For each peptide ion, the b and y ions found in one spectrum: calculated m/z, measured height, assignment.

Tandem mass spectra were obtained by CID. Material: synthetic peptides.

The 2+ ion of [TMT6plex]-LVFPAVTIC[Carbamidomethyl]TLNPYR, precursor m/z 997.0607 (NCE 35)
343.254 (31) [b(1)]  435.235 (3) [y(3)]  442.323 (48) [b(2)]
549.278 (3) [y(4)]  589.391 (41) [b(3)]  654.342 (2) [y(11)²⁺]
662.362 (2) [y(5)]  686.444 (3) [b(4)]  757.481 (8) [b(5)]
763.410 (3) [y(6)]  776.403 (1) [y(13)²⁺]  825.937 (11) [y(14)²⁺]
856.549 (13) [b(6)]  923.440 (8) [y(7)]  957.597 (9) [b(7)]
1036.524 (6) [y(8)]  1070.681 (4) [b(8)]  1137.572 (22) [y(9)]
1230.712 (2) [b(9)]  1236.641 (11) [y(10)]  1307.678 (11) [y(11)]
1331.760 (3) [b(10)]  1404.730 (100) [y(12)]  1444.844 (2) [b(11)]
1551.799 (42) [y(13)]  1558.886 (7) [b(12)]  1650.867 (29) [y(14)]

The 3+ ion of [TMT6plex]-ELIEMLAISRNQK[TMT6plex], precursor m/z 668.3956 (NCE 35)
359.213 (23) [b(1)]  376.276 (23) [y(1)]  387.743 (5) [y(4)²⁺]
431.259 (5) [y(5)²⁺]  472.297 (31) [b(2)]  487.801 (8) [y(6)²⁺]
504.334 (13) [y(2)]  523.319 (16) [y(7)²⁺]  579.861 (9) [y(8)²⁺]
585.381 (22) [b(3)]  618.377 (39) [y(3)]  645.382 (74) [y(9)²⁺]
693.405 (16) [b(10)²⁺]  709.903 (39) [y(10)²⁺]  714.424 (47) [b(4)]
750.426 (10) [b(11)²⁺]  766.445 (40) [y(11)²⁺]  774.478 (3) [y(4)]
814.456 (21) [b(12)²⁺]  822.987 (100) [y(12)²⁺]  845.464 (55) [b(5)]
861.510 (9) [y(5)]  958.548 (23) [b(6)]  974.594 (4) [y(6)]
1029.585 (35) [b(7)]  1045.632 (8) [y(7)]  1142.669 (6) [b(8)]
1158.716 (4) [y(8)]  1229.701 (1) [b(9)]  1289.756 (1) [y(9)]

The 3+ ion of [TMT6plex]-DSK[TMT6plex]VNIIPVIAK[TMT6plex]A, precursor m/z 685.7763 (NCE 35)
345.197 (4) [b(1)]  395.247 (2) [b(3)²⁺]  414.281 (3) [y(6)²⁺]
444.781 (3) [b(4)²⁺]  447.313 (5) [y(2)]  470.823 (1) [y(7)²⁺]
501.803 (19) [b(5)²⁺]  518.350 (10) [y(3)]  558.345 (54) [b(6)²⁺]
614.887 (100) [b(7)²⁺]  631.434 (11) [y(4)]  633.921 (1) [y(10)²⁺]
663.413 (2) [b(8)²⁺]  712.948 (5) [b(9)²⁺]  730.502 (3) [y(5)]
769.490 (5) [b(10)²⁺]  805.008 (2) [b(11)²⁺]  827.555 (87) [y(6)]
856.066 (2) [y(12)²⁺]  940.639 (7) [y(7)]  1053.723 (1) [y(8)]
1115.682 (2) [b(6)]  1228.767 (6) [b(7)]

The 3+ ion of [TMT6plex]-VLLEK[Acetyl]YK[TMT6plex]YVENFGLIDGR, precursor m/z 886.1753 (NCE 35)
329.239 (9) [b(1)]  347.167 (4) [y(3)]  442.323 (9) [b(2)]
460.251 (1) [y(4)]  555.407 (5) [b(3)]  630.357 (3) [y(6)]
684.449 (10) [b(4)]  687.942 (24) [b(7)²⁺]  769.473 (21) [b(8)²⁺]
777.425 (5) [y(7)]  819.008 (23) [b(9)²⁺]  820.454 (6) [y(12)²⁺]
854.555 (11) [b(5)]  891.468 (3) [y(8)]  901.986 (2) [y(13)²⁺]
940.550 (8) [b(11)²⁺]  987.038 (16) [y(14)²⁺]  1014.085 (14) [b(12)²⁺]
1017.618 (4) [b(6)]  1020.511 (9) [y(9)]  1042.595 (29) [b(13)²⁺]
1051.560 (8) [y(15)²⁺]  1099.137 (28) [b(14)²⁺]  1108.102 (11) [y(16)²⁺]
1119.579 (4) [y(10)]  1155.679 (18) [b(15)²⁺]  1164.644 (24) [y(17)²⁺]
1213.193 (100) [b(16)²⁺]  1241.703 (9) [b(17)²⁺]  1282.643 (10) [y(11)]
1374.876 (1) [b(7)]  1537.939 (2) [b(8)]  1637.008 (1) [b(9)]
1766.050 (1) [b(10)]

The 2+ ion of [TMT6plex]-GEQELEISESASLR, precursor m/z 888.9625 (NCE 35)
287.192 (2) [b(1)]  288.203 (7) [y(2)]  375.235 (6) [y(3)]
416.234 (34) [b(2)]  446.272 (8) [y(4)]  496.256 (1) [y(9)²⁺]
533.304 (63) [y(5)]  544.293 (32) [b(3)]  662.347 (7) [y(6)]
673.335 (83) [b(4)]  749.379 (37) [y(7)]  786.419 (63) [b(5)]
862.463 (83) [y(8)]  915.462 (100) [b(6)]  991.505 (34) [y(9)]
1028.546 (62) [b(7)]  1104.589 (61) [y(10)]  1115.578 (13) [b(8)]
1233.632 (21) [y(11)]  1244.621 (30) [b(9)]  1331.653 (11) [b(10)]
1361.691 (21) [y(12)]  1402.690 (9) [b(11)]  1489.722 (7) [b(12)]
1490.733 (14) [y(13)]  1602.806 (10) [b(13)]

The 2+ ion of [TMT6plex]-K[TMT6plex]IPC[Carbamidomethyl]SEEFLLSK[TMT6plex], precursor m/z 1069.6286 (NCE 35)
376.276 (10) [y(1)]  463.308 (25) [y(2)]  576.392 (19) [y(3)]
587.428 (100) [b(1)]  651.860 (13) [b(7)²⁺]  671.350 (3) [y(9)²⁺]
689.476 (12) [y(4)]  700.512 (68) [b(2)]  725.394 (23) [b(8)²⁺]
781.936 (18) [b(9)²⁺]  797.565 (2) [b(3)]  836.544 (20) [y(5)]
838.478 (10) [b(10)²⁺]  881.994 (3) [b(11)²⁺]  957.596 (3) [b(4)]
965.587 (13) [y(6)]  1044.628 (3) [b(5)]  1094.630 (3) [y(7)]
1173.670 (11) [b(6)]  1181.661 (6) [y(8)]  1302.713 (13) [b(7)]
1341.692 (4) [y(9)]  1438.745 (100) [y(10)]  1449.781 (10) [b(8)]
1551.829 (22) [y(11)]  1562.865 (14) [b(9)]  1675.949 (17) [b(10)]
1762.981 (4) [b(11)]

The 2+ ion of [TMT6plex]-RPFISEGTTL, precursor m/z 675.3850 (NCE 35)
233.150 (7) [y(2)]  386.271 (18) [b(1)]  415.758 (8) [b(5)²⁺]
480.279 (61) [b(6)²⁺]  483.324 (1) [b(2)]  508.790 (13) [b(7)²⁺]
520.261 (3) [y(5)]  559.314 (46) [b(8)²⁺]  607.293 (4) [y(6)]
609.838 (100) [b(9)²⁺]  630.393 (10) [b(3)]  743.477 (15) [b(4)]
830.509 (8) [b(5)]  959.551 (13) [b(6)]  964.499 (9) [y(9)]
1016.573 (10) [b(7)]  1117.620 (17) [b(8)]  1218.668 (3) [b(9)]

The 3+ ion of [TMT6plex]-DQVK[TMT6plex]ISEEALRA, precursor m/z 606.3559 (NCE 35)
345.197 (40) [b(1)]  359.240 (10) [y(3)]  430.277 (40) [y(4)]
465.295 (70) [b(4)²⁺]  473.256 (15) [b(2)]  521.837 (35) [b(5)²⁺]
559.320 (35) [y(5)]  565.353 (30) [b(6)²⁺]  572.324 (10) [b(3)]
623.372 (20) [y(9)²⁺]  629.874 (45) [b(7)²⁺]  672.906 (20) [y(10)²⁺]
688.362 (10) [y(6)]  694.395 (100) [b(8)²⁺]  729.914 (80) [b(9)²⁺]
736.935 (100) [y(11)²⁺]  775.394 (30) [y(7)]  786.456 (60) [b(10)²⁺]
888.479 (15) [y(8)]